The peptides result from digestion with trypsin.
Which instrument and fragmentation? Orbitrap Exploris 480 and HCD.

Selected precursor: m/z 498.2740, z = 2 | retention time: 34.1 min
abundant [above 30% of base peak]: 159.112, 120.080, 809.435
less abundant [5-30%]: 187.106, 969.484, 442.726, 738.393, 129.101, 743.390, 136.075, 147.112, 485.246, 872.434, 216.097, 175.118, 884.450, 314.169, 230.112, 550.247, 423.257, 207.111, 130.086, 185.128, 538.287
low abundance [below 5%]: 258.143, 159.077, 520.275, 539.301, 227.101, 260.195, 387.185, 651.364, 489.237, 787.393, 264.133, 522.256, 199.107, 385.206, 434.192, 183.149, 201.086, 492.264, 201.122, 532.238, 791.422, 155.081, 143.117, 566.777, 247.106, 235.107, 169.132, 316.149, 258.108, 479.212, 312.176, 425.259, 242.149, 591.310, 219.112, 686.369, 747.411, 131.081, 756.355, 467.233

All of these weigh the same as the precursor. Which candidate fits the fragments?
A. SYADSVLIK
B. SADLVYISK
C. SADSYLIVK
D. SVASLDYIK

Choose D, SVASLDYIK. Count the b and y ions that match: 2 for A, 3 for B, 2 for C and 9 for D.

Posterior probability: 99%
Annotation: 129.10 is y1-H2O, 130.09 is y1-NH3, 131.08 is internal AS-CO, 136.08 is immonium Y, 147.11 is y1, 159.08 is internal AS, 159.11 is a2, 187.11 is b2, 201.12 is internal SL, 258.14 is b3, 260.20 is y2, 316.15 is internal SLD, 387.19 is internal ASLD, 423.26 is y3, 479.21 is internal SLDY, 520.28 is y4-H2O, 538.29 is y4, 651.36 is y5, 738.39 is y6, 791.42 is y7-H2O, 809.44 is y7